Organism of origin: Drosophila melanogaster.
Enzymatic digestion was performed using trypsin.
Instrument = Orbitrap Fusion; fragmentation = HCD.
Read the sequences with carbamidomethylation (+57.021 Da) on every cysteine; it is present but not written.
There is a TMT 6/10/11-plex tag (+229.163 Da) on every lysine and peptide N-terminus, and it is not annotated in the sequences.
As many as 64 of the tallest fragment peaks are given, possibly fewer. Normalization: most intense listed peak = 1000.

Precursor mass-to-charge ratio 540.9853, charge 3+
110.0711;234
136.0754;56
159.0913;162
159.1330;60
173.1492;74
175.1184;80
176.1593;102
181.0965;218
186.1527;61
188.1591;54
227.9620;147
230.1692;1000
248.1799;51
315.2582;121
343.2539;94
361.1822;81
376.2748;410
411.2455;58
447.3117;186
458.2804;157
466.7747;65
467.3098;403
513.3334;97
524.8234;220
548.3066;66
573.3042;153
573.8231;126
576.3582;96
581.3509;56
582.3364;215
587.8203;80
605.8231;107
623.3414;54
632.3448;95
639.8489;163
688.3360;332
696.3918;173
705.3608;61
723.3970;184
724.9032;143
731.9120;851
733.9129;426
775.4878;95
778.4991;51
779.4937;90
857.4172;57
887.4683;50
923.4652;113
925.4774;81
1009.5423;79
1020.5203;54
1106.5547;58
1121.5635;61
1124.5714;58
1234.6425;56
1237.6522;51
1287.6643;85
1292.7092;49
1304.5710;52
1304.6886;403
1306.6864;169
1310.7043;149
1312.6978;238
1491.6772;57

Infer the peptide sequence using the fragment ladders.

At charge 3+, a precursor m/z of 540.9853 gives a neutral mass of 1619.934 Da.

In the y series, reading runs from the C-terminus and begins at water plus a proton (19.018):
y1 376.2748: +357.2570 = K(+229.16)
y2 447.3117: +71.0369 = A
y3 576.3582: +129.0465 = E
Last y -> MH+ (whole peptide): 1044.58 = an unassigned stretch

The b series goes from the N-terminus, and its starting value is a proton (1.007):
b1 343.2539: +342.2466 = L/I with the terminal +229.16
b2 458.2804: +115.0265 = D
b3 573.3042: +115.0238 = D
b4 688.3360: +115.0318 = D

b 688.3360 plus y 576.3582 differs from the neutral mass plus two protons by 357.25 = K(+229.16)

The matched peptide reads IDDDKEAK and has a calculated mass of 1619.934 Da. Note that the steps do not separate L from I.

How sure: 99%
Matched peaks: 376.2748 y1 +K | 447.3117 y2 +A | 576.3582 y3 +E | 467.3098 y4^2+ +K | 524.8234 y5^2+ +D | 582.3364 y6^2+ +D | 639.8489 y7^2+ +D | 343.2539 b1 +I | 458.2804 b2 +D | 573.3042 b3 +D | 688.3360 b4 +D | 587.8203 b6^2+ +KE | 623.3414 b7^2+ +A | 573.8231 y6-NH3^2+ | 315.2582 a1 | 230.1692 whole tag